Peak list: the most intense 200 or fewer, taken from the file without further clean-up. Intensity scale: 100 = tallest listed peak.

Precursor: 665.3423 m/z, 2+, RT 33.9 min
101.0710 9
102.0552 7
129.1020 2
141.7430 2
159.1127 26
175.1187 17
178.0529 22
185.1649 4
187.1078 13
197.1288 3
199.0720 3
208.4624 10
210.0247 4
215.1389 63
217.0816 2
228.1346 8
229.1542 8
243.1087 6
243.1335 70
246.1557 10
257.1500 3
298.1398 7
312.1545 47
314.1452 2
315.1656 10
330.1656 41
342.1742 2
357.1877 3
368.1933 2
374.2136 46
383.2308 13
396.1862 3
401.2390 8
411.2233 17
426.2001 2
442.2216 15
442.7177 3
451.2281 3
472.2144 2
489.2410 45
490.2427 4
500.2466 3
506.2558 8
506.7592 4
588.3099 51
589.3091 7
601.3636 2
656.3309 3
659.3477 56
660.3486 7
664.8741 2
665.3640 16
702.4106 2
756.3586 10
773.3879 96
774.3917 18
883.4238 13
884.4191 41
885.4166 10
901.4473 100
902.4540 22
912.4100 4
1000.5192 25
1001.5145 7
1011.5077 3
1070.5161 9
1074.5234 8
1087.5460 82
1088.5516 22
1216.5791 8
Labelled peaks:
- 175.1187: y1
- 246.1557: y2
- 374.2136: y3
- 489.2410: y4
- 588.3099: y5
- 659.3477: y6
- 773.3879: y7
- 901.4473: y8
- 451.2281: y8++
- 1000.5192: y9
- 1087.5460: y10
- 1216.5791: y11
- 243.1335: b2
- 330.1656: b3
- 357.1877: y3-NH3
- 472.2144: y4-NH3
- 756.3586: y7-NH3
- 884.4191: y8-NH3
- 442.2216: y8-H2O++
- 442.7177: y8-NH3++
- 1070.5161: y10-NH3
- 312.1545: b3-H2O
- 411.2233: b4-H2O
- 215.1389: a2
- 656.3309: parent-H2O++
- 159.1127: int SV-CO
- 187.1078: int SV
- 199.0720: int ES-H2O
- 217.0816: int ES
- 228.1346: int VQ
- 243.1087: int QN
- 314.1452: int QNA
- 315.1656: int SVQ
- 342.1742: int VQN
- 101.0710: imm. Q
- 102.0552: imm. E
- 490.2427: y4 13C
- 589.3091: y5 13C
- 660.3486: y6 13C
- 774.3917: y7 13C
- 885.4166: y8-NH3 13C
- 902.4540: y8 13C
- 1001.5145: y9 13C
- 1088.5516: y10 13C
Putative peptide: LESVQNAVDQAR, 99%
Modifications: none
Formula: C54H92N18O21
Calculated mass: 1328.6684 Da
Organism: Amycolatopsis mediterranei
Neutral mass: 1328.670 Da

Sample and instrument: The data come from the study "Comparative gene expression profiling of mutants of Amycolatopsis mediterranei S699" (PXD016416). The sample was obtained from Amycolatopsis mediterranei S699. Experimental condition: material: cells. Protease for the digest: trypsin. The instrument used was Q Exactive.